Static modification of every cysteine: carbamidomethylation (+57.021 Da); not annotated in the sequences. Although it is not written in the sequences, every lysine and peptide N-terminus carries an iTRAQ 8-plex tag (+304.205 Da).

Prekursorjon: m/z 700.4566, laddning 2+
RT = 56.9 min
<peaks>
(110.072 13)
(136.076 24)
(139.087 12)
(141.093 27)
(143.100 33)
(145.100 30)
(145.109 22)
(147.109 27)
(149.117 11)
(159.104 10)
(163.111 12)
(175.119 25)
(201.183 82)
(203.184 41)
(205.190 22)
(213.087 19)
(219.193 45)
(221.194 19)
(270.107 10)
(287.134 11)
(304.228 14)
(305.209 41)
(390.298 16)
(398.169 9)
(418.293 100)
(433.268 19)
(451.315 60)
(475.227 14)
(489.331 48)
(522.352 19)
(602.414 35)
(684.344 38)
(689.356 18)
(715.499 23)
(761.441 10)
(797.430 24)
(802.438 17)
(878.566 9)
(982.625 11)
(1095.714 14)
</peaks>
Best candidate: LAILYAK (confidence 0.99)
PTMs: only the fixed ones; Error: -5.2 ppm; Share of listed intensity explained: 37%; Backbone bonds with an ion: 6 of 6; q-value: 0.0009; Measured neutral mass: 1398.899 Da; Order not shown by the fragments: none
Marked peaks: 451.315 is y1 +K; 522.352 is y2 +A; 982.625 is y6; 418.293 is b1 +L; 489.331 is b2 +A; 602.414 is b3 +I; 715.499 is b4 +L; 878.566 is b5 +Y; 390.298 is a1; 136.076 is Imm-Y; 305.209 is intact tag

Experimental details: Source species: Homo sapiens. Protease: trypsin. Acquired on Q Exactive.